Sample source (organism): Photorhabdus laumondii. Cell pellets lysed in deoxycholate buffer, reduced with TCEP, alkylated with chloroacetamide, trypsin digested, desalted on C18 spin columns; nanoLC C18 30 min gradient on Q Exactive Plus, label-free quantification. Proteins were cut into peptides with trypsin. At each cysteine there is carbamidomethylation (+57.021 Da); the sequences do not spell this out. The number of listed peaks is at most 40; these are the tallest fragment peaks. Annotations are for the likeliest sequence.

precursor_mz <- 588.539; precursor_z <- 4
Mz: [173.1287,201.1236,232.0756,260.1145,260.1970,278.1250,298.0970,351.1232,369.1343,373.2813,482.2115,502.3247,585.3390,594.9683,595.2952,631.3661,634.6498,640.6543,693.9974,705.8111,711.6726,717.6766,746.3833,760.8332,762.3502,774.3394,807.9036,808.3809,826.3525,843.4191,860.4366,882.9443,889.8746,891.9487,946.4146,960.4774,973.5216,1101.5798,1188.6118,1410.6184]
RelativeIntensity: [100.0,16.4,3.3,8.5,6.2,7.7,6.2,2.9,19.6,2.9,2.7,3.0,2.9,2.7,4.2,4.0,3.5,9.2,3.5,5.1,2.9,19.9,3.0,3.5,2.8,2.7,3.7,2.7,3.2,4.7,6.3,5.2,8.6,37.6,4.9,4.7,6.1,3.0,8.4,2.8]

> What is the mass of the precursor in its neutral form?
Taking the proton mass 1.00728 off the m/z and then multiplying by 4 gives 2350.127 Da.

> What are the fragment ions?
173.13 is a_2, 891.95 is y_16++, 717.68 is y_19+++, 369.13 is internal-ACH, 201.12 is b_2, 640.65 is y_17+++, 1188.61 is y_10, 860.44 is y_7, 298.10 is internal-CH, 260.20 is y_2, 973.52 is y_8, 882.94 is y_16-H2O++, 843.42 is y_15++, 960.48 is y_17++, 595.30 is y_16+++ 13C, 631.37 is y_5, 807.90 is y_14++, 694.00 is y_18+++, 232.08 is internal-AC, 502.32 is y_4, 1101.58 is y_9, 373.28 is y_3, 482.21 is internal-LACH, 594.97 is y_16+++

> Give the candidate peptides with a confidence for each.
  SLACHPASTTHSQLNDEELIK | 0.99